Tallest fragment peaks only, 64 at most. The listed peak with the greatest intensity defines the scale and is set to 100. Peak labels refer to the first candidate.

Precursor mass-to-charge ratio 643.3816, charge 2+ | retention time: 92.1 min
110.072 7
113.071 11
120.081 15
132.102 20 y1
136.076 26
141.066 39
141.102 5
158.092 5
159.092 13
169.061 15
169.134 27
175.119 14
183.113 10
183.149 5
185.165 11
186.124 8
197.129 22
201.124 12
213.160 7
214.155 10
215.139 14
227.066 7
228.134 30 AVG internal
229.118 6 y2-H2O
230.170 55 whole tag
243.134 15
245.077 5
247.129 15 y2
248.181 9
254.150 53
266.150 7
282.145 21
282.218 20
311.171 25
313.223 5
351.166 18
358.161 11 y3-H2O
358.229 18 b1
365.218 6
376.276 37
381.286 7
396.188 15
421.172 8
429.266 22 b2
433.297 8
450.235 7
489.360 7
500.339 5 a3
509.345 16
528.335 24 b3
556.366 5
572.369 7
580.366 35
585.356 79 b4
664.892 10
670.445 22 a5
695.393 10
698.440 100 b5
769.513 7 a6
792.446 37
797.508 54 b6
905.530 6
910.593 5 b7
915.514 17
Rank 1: (tmt)-QAVGLVLEDL (prob. 99%)
Modifications: a TMT 6/10/11-plex tag on the N-terminus
Monoisotopic mass: 1284.7492 Da
Matched intensity: 40%
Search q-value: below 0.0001
Measured neutral mass: 1284.749 Da
Residues whose order the peaks leave open: none

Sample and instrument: Organism: Synechococcus elongatus PCC 7942 = FACHB-805. Conditions of this sample: strain: PCC 7942. Protein digestion was performed with trypsin. Mass spectrometer used: Q Exactive HF.